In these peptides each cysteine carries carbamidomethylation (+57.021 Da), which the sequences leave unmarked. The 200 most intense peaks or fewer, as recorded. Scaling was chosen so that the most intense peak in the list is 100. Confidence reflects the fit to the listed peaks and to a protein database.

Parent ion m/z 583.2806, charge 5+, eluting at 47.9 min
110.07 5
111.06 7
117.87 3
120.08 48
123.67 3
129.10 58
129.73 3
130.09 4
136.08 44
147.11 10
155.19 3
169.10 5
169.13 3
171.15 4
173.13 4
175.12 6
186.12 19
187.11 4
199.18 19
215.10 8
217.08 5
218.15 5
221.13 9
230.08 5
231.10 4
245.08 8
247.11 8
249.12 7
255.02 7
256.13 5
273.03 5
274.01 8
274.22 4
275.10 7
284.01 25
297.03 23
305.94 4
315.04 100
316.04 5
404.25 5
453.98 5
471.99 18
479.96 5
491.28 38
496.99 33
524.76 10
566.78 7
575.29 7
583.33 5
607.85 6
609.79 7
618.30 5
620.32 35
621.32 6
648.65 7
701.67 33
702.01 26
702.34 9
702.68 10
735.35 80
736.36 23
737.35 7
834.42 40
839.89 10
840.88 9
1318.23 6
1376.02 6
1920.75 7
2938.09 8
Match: GKPVHHFMNTSTFTEYTVVDESSVAK selected as M+1 (strong); or GKPVHHFMN[Deamidated]TSTFTEYTVVDESSVAK (very weak)
Deamidation and a 13C precursor both add about 1 Da.
Modifications: none
Chemical formula: C129H195N33O42S
Monoisotopic mass: 2910.3858 Da
Matched intensity: 51%
Bond coverage: 10 of 25
Source protein: All-trans-retinol dehydrogenase [NAD(+)] ADH7 (ADH7, P40394)
Residues the ladder does not order: G1-K2, P3-N9, S11-V18, S23-V24
Matched peaks under the best match: 147.11: y1 | 218.15: y2 | 404.25: y4 | 491.28: y5 | 620.32: y6 | 735.35: y7 | 834.42: y8 | 186.12: b2 | 524.76: b9^2+ | 575.29: b10^2+ | 129.10: y1-H2O | 130.09: y1-NH3 | 169.10: b2-NH3 | 609.79: b11-H2O^2+ | 187.11: internal-SV | 215.10: internal-VD | 217.08: internal-ES | 221.13: internal-TF-CO | 231.10: internal-TE | 245.08: internal-DE | 249.12: internal-TF | 110.07: imm. H | 120.08: imm. F | 136.08: imm. Y | 621.32: y6 isotope | 736.36: y7 isotope

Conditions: The sample material stems from Homo sapiens. Digested with trypsin. The fragments were produced by HCD.